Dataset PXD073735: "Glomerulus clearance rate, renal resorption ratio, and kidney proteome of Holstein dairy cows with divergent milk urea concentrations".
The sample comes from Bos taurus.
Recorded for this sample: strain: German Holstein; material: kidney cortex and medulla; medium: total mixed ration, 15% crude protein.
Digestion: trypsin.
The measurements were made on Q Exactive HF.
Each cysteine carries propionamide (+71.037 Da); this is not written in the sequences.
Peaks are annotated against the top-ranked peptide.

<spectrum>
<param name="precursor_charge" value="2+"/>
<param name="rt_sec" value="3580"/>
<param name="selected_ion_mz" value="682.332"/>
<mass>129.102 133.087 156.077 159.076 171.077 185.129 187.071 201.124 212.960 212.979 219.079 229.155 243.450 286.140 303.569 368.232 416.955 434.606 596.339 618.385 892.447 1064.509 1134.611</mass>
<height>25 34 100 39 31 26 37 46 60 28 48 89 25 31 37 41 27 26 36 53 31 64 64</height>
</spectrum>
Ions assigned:
* 156.08 = y_1+
* 368.23 = y_3+
* 892.45 = y_7+
* 1064.51 = y_9+
* 187.07 = b_2+
* 159.08 = a_2+
* 286.14 = int(DIG)
Peptide matches:
- ADIGDTM[+15.9949]IYLVH, 90%
Modifications: oxidation on M7 | Elemental formula: C60H94N14O20S | Share of listed intensity explained: 34% | Source protein: Leucine--tRNA ligase, cytoplasmic (LARS1, A0A3S5ZPT9) | Location: 1165-1176 | Order not shown by the fragments: A1-D2, G4-D5, T6-Y9, L10-V11